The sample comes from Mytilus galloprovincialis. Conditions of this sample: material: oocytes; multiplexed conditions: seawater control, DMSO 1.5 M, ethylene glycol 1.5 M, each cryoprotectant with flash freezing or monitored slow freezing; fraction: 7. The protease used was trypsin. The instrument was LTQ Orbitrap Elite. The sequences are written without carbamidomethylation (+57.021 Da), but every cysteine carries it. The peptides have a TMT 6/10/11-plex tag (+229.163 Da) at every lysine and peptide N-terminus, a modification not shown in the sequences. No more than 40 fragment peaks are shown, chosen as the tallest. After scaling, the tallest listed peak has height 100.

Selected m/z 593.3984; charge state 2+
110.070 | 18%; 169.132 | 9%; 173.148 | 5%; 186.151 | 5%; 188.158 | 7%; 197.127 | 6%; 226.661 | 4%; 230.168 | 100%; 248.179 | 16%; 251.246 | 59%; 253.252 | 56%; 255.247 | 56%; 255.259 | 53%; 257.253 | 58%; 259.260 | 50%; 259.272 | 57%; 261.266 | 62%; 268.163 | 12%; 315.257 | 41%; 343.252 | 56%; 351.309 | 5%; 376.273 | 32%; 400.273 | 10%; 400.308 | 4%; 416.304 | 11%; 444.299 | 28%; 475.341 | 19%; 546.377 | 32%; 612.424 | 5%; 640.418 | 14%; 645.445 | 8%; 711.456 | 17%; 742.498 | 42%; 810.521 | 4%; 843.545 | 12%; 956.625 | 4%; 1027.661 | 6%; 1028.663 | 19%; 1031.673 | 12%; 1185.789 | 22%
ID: LTPVAVK
Reliability: confident
PTMs: only the fixed ones; Chemical formula: C50[13C]8H102N10[15N]2O13; Precursor mass error: -6.4 ppm; Intensity explained: 44%; Measured neutral mass: 1184.782 Da; Order not fixed by the main ion series: none
Matched peaks: 230.168 -> tag ion, 268.163 -> int(PVA), 315.257 -> a1+, 343.252 -> b1+, 376.273 -> y1+, 416.304 -> a2+, 444.299 -> b2+, 475.341 -> y2+, 546.377 -> y3+, 612.424 -> a4+, 640.418 -> b4+, 645.445 -> y4+, 711.456 -> b5+, 742.498 -> y5+, 810.521 -> b6+, 843.545 -> y6+, 1185.789 -> precursor+